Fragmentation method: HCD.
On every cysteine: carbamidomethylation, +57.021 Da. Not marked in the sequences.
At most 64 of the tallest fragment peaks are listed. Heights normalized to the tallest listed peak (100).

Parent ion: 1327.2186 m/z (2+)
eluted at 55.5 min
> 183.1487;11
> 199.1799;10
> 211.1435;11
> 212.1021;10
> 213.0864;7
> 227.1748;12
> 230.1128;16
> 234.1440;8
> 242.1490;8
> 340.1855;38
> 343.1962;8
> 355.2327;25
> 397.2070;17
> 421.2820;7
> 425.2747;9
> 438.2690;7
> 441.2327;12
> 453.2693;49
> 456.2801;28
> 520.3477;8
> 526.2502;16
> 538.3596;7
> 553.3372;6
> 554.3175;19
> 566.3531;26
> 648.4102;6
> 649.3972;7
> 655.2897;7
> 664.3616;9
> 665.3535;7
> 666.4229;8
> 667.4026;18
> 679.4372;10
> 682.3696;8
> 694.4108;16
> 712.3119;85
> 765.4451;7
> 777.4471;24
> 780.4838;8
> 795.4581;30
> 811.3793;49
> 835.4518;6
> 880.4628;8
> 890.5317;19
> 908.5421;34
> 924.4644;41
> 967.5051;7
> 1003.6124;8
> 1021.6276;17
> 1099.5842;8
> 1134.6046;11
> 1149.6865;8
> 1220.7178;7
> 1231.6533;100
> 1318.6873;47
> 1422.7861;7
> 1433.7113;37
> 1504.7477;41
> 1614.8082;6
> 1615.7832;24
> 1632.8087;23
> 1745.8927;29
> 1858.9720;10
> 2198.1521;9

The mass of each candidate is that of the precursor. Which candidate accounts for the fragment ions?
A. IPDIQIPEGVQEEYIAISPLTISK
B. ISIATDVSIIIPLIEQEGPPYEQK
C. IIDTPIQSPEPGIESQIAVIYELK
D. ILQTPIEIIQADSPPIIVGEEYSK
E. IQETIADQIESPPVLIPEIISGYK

ILQTPIEIIQADSPPIIVGEEYSK, choice D.

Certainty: confident
Fragment assignments: [(234.1440, "y2 +SK"), (397.2070, "y3 +Y"), (526.2502, "y4 +E"), (655.2897, "y5 +E"), (712.3119, "y6 +G"), (811.3793, "y7 +V"), (924.4644, "y8 +I"), (1134.6046, "y10 +PI"), (1231.6533, "y11 +P"), (1318.6873, "y12 +S"), (1433.7113, "y13 +D"), (1504.7477, "y14 +A"), (1632.8087, "y15 +Q"), (1745.8927, "y16 +I"), (1858.9720, "y17 +I"), (2198.1521, "y20 +PIE"), (1099.5842, "y20^2+"), (227.1748, "b2 +IL"), (355.2327, "b3 +Q"), (456.2801, "b4 +T"), (553.3372, "b5 +P"), (666.4229, "b6 +I"), (795.4581, "b7 +E"), (908.5421, "b8 +I"), (1021.6276, "b9 +I"), (1149.6865, "b10 +Q"), (1220.7178, "b11 +A"), (1422.7861, "b13 +DS"), (1614.8082, "y15-18"), (1615.7832, "y15-17"), (438.2690, "b4-18"), (648.4102, "b6-18"), (777.4471, "b7-18"), (890.5317, "b8-18"), (1003.6124, "b9-18"), (199.1799, "a2"), (183.1487, "internal PI-28"), (211.1435, "internal PI"), (212.1021, "internal QT-18"), (230.1128, "internal QT"), (242.1490, "internal LQ"), (340.1855, "internal PIE"), (343.1962, "internal LQT"), (421.2820, "internal PPII"), (441.2327, "internal TPIE"), (453.2693, "internal PIEI"), (520.3477, "internal PPIIV"), (566.3531, "internal PIEII"), (694.4108, "internal PIEIIQ")]